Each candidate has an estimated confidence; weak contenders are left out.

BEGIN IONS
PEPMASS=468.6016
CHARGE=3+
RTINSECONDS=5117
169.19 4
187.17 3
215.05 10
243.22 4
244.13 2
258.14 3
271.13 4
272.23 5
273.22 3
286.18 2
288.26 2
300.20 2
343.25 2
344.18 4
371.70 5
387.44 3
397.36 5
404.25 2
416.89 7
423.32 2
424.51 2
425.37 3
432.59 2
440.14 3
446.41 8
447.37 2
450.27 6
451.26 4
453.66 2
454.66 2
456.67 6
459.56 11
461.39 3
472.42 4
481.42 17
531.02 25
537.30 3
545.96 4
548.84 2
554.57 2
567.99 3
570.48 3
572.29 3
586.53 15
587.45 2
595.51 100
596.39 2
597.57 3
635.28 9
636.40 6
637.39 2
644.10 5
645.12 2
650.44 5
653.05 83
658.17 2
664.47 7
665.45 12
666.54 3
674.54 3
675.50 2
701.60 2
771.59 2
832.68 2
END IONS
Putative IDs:
1. VDEVEFIK(cam)VIR (0.65)
Precursor neutral mass: 1402.783 Da
Fragment ions:
187.17	a2
215.05	b2
344.18	b3
481.42	y7++
531.02	y8++
586.53	y9-H2O++
595.51	y9++
653.05	y10++

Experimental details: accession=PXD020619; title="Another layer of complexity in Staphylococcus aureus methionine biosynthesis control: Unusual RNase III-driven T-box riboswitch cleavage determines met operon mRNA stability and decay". Sampled organism(s): Staphylococcus aureus subsp. aureus str. Newman. Experimental condition: strain: Newman; material: cells; medium: chemically defined medium without methionine; treatment: methionine addition after methionine deprivation; dose: 10 mM methionine; time: 240 min after methionine addition; method: Orbitrap Elite, label-free. Proteolytic enzyme: trypsin. Precursors were fragmented using CID. Fragment masses are of low resolution, good to about 0.5 m/z.